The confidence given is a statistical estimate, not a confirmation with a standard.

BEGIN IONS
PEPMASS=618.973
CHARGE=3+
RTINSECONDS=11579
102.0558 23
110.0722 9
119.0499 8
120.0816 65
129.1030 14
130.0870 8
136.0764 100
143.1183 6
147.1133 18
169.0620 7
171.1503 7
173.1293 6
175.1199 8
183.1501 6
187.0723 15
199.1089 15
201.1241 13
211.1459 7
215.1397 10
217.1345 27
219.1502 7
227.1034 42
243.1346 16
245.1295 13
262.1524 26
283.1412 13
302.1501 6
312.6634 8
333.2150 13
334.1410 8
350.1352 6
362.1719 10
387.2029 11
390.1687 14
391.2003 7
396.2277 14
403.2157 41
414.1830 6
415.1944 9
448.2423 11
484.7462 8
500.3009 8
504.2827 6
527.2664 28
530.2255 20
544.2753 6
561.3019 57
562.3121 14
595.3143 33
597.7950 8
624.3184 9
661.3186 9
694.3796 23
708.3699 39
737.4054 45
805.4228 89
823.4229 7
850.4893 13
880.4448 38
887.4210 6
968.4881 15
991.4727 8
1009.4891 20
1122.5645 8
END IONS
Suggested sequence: EGFVDLPEYPFGLESR - 0.99
Molecular formula: C86H123N19O27
Share of listed intensity explained: 63%
From protein: S-methylmethionine--homocysteine S-methyltransferase BHMT2 (BHMT2, Q9H2M3)
Residues: 250-265
Observed mass: 1853.897 Da
Interpreted peaks:
- 136.0764: Imm-Y
- 805.4228: y7
- 120.0816: Imm-F
- 561.3019: y5
- 227.1034: internal PE
- 403.2157: y7 2+
- 708.3699: y6
- 217.1345: internal PF-CO
- 262.1524: y2
- 102.0558: a1
- 530.2255: b5-H2O
- 243.1346: internal LE
- 187.0723: b2
- 199.1089: internal PE-CO
- 968.4881: y8
- 390.1687: internal PEY
- 245.1295: internal PF
- 215.1397: internal LE-CO
- 362.1719: internal FVD
- 661.3186: b6
- 415.1944: b4-H2O
- 597.7950: y10 2+
- 484.7462: y8 2+
- 334.1410: b3
- 175.1199: y1
- 391.2003: y3
- 211.1459: internal LP
- 169.0620: b2-H2O
- 504.2827: y4
- 887.4210: b8
- 183.1501: internal LP-CO
- 302.1501: internal PFG
- 544.2753: y5-NH3

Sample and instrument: Sample organism: Homo sapiens. Experimental condition: method: Q Exactive, LC-MS/MS. The digesting enzyme was trypsin. Fragmentation used: HCD.